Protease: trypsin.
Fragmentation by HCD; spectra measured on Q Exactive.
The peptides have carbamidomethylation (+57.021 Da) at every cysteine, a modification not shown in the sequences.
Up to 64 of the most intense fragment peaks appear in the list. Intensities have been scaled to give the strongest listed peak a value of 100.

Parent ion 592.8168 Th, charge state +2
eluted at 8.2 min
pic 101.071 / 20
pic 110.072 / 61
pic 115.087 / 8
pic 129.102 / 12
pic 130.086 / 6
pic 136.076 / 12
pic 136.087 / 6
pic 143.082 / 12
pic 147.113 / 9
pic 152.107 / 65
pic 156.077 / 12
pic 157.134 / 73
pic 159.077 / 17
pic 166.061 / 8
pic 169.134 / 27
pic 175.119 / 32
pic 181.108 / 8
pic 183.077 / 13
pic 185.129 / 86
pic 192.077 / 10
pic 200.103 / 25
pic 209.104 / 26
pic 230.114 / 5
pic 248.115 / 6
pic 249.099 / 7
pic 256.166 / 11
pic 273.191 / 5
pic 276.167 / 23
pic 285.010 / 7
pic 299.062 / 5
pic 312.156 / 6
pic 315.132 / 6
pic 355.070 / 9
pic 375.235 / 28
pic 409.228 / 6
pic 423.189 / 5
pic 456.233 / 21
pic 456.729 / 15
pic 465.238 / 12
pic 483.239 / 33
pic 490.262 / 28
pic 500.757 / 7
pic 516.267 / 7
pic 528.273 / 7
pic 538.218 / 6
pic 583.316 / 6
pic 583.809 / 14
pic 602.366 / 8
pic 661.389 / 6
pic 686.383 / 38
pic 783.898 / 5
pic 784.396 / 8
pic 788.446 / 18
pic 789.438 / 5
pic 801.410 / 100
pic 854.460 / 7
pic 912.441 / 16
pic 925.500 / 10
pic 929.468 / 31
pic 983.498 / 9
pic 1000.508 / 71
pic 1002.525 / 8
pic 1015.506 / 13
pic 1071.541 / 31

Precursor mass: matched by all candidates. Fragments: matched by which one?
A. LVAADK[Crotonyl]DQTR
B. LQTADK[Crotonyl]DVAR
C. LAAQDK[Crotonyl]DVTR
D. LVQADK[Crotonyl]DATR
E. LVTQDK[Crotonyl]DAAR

C; LAAQDK[Crotonyl]DVTR. How many b and y ions does each candidate match? 3 for A, 2 for B, 13 for C, 3 for D and 2 for E.

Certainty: 0.99
Assignments: 101.071 [immonium Q] | 115.087 [int AA-CO] | 143.082 [int AA] | 157.134 [a2] | 175.119 [y1] | 185.129 [b2] | 200.103 [int AQ] | 256.166 [b3] | 276.167 [y2] | 312.156 [int DK[Crotonyl]] | 315.132 [int AQD] | 375.235 [y3] | 456.233 [y7-H2O²⁺] | 456.729 [y7-NH3²⁺] | 465.238 [y7²⁺] | 490.262 [y4] | 500.757 [y8²⁺] | 583.809 [precursor-H2O²⁺] | 686.383 [y5] | 801.410 [y6] | 912.441 [y7-NH3] | 929.468 [y7] | 1000.508 [y8] | 1071.541 [y9]